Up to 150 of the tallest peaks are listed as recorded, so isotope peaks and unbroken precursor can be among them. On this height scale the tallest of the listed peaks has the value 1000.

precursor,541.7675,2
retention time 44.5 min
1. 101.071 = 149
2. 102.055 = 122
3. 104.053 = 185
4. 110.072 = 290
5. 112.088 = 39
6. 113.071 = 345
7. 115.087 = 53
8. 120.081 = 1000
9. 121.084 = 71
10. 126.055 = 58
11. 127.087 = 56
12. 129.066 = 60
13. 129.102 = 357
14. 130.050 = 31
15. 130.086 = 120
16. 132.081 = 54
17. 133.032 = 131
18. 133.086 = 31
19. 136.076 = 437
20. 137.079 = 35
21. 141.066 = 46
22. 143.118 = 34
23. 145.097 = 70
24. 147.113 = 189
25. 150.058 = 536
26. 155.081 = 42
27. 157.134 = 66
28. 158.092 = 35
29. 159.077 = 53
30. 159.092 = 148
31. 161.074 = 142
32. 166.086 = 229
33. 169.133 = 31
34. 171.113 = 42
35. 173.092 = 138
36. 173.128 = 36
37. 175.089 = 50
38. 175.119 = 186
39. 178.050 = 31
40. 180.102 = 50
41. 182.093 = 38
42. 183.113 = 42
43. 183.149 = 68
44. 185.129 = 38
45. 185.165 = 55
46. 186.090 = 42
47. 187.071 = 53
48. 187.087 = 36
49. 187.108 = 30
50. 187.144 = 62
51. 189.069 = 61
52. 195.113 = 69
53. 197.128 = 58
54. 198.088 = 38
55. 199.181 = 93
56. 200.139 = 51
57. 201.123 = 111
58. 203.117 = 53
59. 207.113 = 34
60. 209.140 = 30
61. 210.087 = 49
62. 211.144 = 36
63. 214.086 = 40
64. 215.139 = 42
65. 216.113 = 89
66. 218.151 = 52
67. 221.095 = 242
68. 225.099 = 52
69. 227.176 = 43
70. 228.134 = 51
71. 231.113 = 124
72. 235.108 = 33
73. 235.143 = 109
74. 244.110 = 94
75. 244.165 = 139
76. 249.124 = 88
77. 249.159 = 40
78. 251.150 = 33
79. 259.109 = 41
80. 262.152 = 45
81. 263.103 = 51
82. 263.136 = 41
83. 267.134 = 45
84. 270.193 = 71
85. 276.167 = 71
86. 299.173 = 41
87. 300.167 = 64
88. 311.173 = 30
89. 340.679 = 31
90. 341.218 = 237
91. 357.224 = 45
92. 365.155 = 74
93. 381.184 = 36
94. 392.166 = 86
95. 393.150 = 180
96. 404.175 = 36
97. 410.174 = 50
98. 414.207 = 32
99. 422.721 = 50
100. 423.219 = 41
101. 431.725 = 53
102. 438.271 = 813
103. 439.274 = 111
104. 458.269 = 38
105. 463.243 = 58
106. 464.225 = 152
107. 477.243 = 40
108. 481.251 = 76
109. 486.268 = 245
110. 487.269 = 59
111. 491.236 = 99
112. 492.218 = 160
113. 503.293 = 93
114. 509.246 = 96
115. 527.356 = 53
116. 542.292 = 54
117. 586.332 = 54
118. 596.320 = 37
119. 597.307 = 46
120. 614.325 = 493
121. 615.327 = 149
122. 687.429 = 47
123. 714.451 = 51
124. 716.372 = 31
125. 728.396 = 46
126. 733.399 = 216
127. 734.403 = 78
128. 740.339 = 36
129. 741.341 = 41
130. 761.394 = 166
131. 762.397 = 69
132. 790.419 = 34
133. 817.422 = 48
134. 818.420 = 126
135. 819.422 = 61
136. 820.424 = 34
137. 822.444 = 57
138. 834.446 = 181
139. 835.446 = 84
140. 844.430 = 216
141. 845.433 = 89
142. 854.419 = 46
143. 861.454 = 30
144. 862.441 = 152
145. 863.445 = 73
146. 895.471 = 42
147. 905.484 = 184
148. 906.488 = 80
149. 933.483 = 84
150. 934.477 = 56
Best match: RISEQFTAM (0.99)
Formula: C46H75N13O15S | Precursor error: -2.0 ppm | Explained intensity: 36% | Observed mass: 1081.520 Da | Order not fixed by the main ion series: R1-I2
Explained peaks: 101.071 [imm(Q)] | 102.055 [imm(E)] | 104.053 [imm(M)] | 112.088 [imm(R-NH3)] | 120.081 [imm(F)] | 121.084 [imm(F) isotope] | 150.058 [y1] | 221.095 [y2] | 270.193 [b2] | 357.224 [b3] | 422.721 [b7-H2O²⁺] | 423.219 [b7-H2O²⁺ isotope] | 431.725 [b7²⁺] | 458.269 [a4] | 486.268 [b4] | 487.269 [b4 isotope] | 586.332 [a5] | 596.320 [b5-H2O] | 614.325 [b5] | 615.327 [b5 isotope] | 733.399 [a6] | 734.403 [a6 isotope] | 761.394 [b6] | 762.397 [b6 isotope] | 834.446 [a7] | 835.446 [a7 isotope] | 844.430 [b7-H2O] | 845.433 [b7-H2O isotope] | 862.441 [b7] | 863.445 [b7 isotope] | 905.484 [a8] | 906.488 [a8 isotope] | 933.483 [b8]

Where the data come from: The analysed material came from Drosophila melanogaster. Enzymatic digestion was performed using trypsin. Setup: Q Exactive, HCD.